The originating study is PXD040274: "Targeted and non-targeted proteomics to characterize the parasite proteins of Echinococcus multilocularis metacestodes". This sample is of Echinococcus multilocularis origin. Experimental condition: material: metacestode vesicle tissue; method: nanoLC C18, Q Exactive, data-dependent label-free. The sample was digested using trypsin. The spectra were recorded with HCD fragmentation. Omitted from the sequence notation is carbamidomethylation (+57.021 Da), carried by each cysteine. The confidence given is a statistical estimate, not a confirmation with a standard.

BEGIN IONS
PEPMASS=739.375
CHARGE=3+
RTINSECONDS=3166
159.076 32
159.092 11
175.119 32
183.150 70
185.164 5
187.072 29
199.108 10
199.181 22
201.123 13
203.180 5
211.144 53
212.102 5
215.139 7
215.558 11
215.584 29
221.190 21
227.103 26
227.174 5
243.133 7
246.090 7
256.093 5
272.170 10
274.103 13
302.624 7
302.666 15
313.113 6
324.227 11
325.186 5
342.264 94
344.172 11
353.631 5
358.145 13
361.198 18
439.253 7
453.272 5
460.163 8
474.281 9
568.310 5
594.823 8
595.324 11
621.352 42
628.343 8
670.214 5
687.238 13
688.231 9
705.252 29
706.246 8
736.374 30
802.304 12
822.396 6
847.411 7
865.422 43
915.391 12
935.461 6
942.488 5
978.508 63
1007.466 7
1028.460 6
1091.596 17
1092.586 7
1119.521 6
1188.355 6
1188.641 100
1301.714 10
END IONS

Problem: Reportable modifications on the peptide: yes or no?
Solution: Nope.

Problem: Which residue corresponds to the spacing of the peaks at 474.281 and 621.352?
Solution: It works out to 147.071, which fits phenylalanine (F) (residue mass 147.068).

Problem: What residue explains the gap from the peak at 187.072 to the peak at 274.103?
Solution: The gap amounts to 87.031; the matching residue is serine (S) at residue mass 87.032.

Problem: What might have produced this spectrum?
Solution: DASGEMNPLLPLLEDFIWR
Estimated probability: 99%
Other candidates: none

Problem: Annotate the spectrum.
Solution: 159.08 a(2) | 159.09 immonium W | 175.12 y(1) | 183.15 internal-PL-CO | 187.07 b(2) | 199.18 internal-LL-CO | 211.14 internal-PL | 212.10 internal-NP | 215.14 internal-LE-CO | 227.17 internal-LL | 243.13 internal-LE | 246.09 internal-MN | 256.09 b(3)-H2O | 274.10 b(3) | 302.67 y(4)-NH3^2 | 313.11 b(4)-H2O | 324.23 internal-PLL | 325.19 internal-NPL | 344.17 y(2)-NH3 | 361.20 y(2) | 453.27 internal-PLLE | 460.16 b(5) | 474.28 y(3) | 594.82 y(9)^2 | 595.32 y(9)^2+i | 621.35 y(4) | 687.24 b(7)-H2O | 688.23 b(7)-NH3 | 705.25 b(7) | 736.37 y(5) | 802.30 b(8) | 847.41 y(6)-H2O | 865.42 y(6) | 915.39 b(9) | 978.51 y(7) | 1028.46 b(10) | 1091.60 y(8) | 1188.64 y(9) | 1301.71 y(10)

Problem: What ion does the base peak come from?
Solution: Identity of m/z 1188.641: y(9) - the last 9 residues (PLLEDFIWR), charge 1+.